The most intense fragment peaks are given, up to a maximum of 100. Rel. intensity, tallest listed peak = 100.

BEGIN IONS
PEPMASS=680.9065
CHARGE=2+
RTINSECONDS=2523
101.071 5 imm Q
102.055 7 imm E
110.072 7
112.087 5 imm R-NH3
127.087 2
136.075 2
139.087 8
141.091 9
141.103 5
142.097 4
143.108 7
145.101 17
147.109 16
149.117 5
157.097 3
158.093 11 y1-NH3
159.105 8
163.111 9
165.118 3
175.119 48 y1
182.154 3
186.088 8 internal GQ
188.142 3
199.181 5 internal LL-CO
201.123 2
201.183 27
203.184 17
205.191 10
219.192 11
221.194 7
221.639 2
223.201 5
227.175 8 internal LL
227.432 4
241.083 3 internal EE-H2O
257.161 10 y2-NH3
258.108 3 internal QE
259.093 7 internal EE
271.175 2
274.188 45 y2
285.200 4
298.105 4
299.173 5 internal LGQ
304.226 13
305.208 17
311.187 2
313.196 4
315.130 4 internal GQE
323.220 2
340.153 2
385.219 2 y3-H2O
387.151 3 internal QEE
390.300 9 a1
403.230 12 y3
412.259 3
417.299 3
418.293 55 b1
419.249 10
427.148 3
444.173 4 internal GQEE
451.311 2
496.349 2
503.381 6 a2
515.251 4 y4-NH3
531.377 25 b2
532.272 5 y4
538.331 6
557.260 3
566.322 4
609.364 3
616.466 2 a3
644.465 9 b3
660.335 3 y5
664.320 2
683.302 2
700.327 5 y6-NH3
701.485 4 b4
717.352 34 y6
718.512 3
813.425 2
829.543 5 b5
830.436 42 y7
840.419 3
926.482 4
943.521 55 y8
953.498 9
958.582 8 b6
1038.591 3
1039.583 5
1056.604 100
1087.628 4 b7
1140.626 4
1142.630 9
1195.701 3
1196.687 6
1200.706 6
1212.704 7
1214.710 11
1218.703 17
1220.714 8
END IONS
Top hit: (itraq8)-LLLGQEEVR - 99%
Modifications: an iTRAQ 8-plex tag on the N-terminus
Formula: C53[13C]7H105N16[15N]O18
Theoretical neutral mass: 1359.8029 Da
Share of listed intensity explained: 49%
Bonds covered: 8 of 8
Precursor neutral mass: 1359.798 Da

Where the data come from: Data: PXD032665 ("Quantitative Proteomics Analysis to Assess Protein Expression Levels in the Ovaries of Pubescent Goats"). The sample originates from Capra hircus. For digestion, trypsin was used. Source instrument: Q Exactive HF.